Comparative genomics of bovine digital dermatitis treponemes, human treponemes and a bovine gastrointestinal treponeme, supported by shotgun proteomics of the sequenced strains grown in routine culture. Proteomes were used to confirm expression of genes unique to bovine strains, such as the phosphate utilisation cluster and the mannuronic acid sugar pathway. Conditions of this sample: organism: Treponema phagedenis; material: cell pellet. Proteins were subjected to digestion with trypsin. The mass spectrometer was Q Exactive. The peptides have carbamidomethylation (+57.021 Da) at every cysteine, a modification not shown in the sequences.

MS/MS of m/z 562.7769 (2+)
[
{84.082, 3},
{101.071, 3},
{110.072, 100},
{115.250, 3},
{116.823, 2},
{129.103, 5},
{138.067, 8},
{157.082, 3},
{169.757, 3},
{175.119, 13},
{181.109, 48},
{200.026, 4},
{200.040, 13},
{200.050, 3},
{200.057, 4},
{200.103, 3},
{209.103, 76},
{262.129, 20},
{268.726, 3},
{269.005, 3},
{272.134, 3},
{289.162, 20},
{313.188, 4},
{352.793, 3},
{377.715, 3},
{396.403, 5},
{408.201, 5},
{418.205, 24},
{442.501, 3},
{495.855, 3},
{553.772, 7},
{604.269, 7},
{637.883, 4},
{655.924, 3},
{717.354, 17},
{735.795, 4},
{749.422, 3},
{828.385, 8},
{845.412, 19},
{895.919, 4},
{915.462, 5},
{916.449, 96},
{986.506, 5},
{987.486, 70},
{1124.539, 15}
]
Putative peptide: HAAQLAN(deam)ENR (confidence 0.98)
Modified residues: deamidation on N7 | Molecular formula: C45H73N17O17 | Theoretical neutral mass: 1123.5370 Da | Precursor mass error: +2.0 ppm | Source protein: Aldehyde-alcohol dehydrogenase (adhE, A0A0B7H3C5) | Residues the ladder does not order: A6-N7
Annotation:
175.119 → y1
289.162 → y2
418.205 → y3
604.269 → y5
717.354 → y6
845.412 → y7
916.449 → y8
987.486 → y9
209.103 → b2
408.201 → b4
272.134 → y2-NH3
828.385 → y7-NH3
262.129 → b3-H2O
181.109 → a2
553.772 → parent-H2O^2
1124.539 → parent
200.103 → int. AQ
313.188 → int. AQL
101.071 → Imm-Q
110.072 → Imm-H